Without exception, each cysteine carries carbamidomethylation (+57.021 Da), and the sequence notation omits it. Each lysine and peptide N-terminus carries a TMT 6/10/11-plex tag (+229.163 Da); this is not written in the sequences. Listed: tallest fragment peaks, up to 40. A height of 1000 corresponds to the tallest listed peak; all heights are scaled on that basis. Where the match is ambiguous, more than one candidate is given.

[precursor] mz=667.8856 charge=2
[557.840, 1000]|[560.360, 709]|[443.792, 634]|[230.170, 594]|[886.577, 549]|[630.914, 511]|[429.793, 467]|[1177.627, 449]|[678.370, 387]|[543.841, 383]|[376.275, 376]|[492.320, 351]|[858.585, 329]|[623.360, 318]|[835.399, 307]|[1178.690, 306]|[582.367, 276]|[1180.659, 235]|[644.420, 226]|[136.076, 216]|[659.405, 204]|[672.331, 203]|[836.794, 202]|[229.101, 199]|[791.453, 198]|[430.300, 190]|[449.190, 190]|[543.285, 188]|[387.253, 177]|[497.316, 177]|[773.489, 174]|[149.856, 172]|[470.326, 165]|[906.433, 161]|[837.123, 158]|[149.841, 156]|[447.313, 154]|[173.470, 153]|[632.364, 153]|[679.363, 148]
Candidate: KEGLPMMA (high, 95%)
Modifications: only the fixed ones
Molecular formula: C53[13C]8H105N11[15N]2O15S2
Share of listed intensity explained: 34%
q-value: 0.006
Protein: Histone H2A (CHLRE_13g567700v5, A8HRZ9)
Annotation:
557.840: b6(2+)
443.792: b4(2+)
230.170: whole tag
886.577: b4
492.320: b5(2+)
858.585: a4
623.360: b7(2+)
449.190: y4
773.489: b3

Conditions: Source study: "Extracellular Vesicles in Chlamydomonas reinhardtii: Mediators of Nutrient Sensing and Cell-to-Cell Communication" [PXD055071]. The sample material stems from Chlamydomonas reinhardtii. Recorded for this sample: material: extracellular vesicles from culture medium. Protease: trypsin. Precursors were fragmented using HCD; instrument: Orbitrap Fusion.